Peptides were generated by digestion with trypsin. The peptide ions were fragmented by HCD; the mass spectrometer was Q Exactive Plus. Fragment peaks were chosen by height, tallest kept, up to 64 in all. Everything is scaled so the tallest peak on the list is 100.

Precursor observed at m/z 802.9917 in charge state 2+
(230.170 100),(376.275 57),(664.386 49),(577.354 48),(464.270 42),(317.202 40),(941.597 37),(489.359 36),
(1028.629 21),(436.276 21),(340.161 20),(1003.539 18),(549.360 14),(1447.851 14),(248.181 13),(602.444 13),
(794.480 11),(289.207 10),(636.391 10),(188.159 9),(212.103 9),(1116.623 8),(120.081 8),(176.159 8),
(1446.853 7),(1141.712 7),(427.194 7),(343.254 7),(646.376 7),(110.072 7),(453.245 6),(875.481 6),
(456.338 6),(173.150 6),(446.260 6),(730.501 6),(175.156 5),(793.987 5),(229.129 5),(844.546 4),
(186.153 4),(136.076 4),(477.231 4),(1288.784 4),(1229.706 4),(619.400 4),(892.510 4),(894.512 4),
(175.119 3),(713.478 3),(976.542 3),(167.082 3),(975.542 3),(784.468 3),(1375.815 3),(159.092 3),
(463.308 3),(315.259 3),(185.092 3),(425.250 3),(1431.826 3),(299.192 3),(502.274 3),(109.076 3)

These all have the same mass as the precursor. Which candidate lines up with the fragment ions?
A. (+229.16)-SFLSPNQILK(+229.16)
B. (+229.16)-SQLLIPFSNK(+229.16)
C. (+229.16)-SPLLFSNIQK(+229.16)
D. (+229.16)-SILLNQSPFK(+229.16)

A - (+229.16)-SFLSPNQILK(+229.16).

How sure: 99%
Annotated peaks: 120.081 is imm. F, 167.082 is internal SP-18, 185.092 is internal SP, 212.103 is internal PN, 230.170 is cleaved tag, 289.207 is a1, 317.202 is b1, 340.161 is internal PNQ, 376.275 is y1, 427.194 is internal SPNQ, 436.276 is a2, 446.260 is b2-18, 453.245 is internal PNQI, 464.270 is b2, 489.359 is y2, 549.360 is a3, 577.354 is b3, 602.444 is y3, 636.391 is a4, 646.376 is b4-18, 664.386 is b4, 713.478 is y4-17, 730.501 is y4, 793.987 is precursor-18^2, 794.480 is precursor-17^2, 844.546 is y5, 875.481 is b6, 941.597 is y6, 975.542 is a7, 976.542 is a7 M+1, 1003.539 is b7, 1028.629 is y7, 1116.623 is b8, 1141.712 is y8, 1229.706 is b9, 1288.784 is y9